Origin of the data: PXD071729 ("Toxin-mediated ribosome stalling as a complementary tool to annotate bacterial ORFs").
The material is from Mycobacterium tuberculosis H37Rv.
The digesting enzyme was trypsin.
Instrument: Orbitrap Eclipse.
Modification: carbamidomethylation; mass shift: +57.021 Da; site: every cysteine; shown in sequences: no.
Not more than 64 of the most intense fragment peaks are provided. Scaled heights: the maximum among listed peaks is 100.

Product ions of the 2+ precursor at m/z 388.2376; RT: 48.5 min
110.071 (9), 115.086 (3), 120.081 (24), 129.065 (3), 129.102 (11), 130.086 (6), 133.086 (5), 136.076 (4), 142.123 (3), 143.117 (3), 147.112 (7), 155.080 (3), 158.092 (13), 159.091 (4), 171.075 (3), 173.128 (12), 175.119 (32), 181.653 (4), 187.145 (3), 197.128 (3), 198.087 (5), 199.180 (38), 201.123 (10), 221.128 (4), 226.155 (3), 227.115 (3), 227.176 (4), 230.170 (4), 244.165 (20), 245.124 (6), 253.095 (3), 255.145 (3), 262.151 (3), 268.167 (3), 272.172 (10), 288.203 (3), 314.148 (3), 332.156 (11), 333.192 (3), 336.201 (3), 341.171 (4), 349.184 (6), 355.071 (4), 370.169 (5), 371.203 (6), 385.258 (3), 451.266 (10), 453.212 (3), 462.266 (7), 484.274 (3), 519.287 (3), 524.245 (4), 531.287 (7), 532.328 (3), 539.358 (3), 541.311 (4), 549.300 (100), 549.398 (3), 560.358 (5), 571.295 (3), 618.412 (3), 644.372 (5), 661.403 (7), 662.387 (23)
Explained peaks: y5 549.300, a2 199.180, y1 175.119, y6 662.387, y1-NH3 158.092, int. IS-CO 173.128, y3-NH3 332.156, int. IS 201.123, y5-H2O 531.287, y4 462.266, y2-NH3 245.124, y3 349.184, y6-H2O 644.372, b2 227.176, y2 262.151
Rank 1: IISLSSR
Posterior probability: 0.99
Theoretical neutral mass: 774.4600 Da
Precursor mass error: +0.9 ppm
Backbone bonds with an ion: 6 of 6
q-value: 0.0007
Source protein: ESX conserved component EccC2. ESX-2 type VII secretion system protein. Possible membrane protein (eccC2, O05450)
Organism: Mycobacterium tuberculosis
Observed mass: 774.461 Da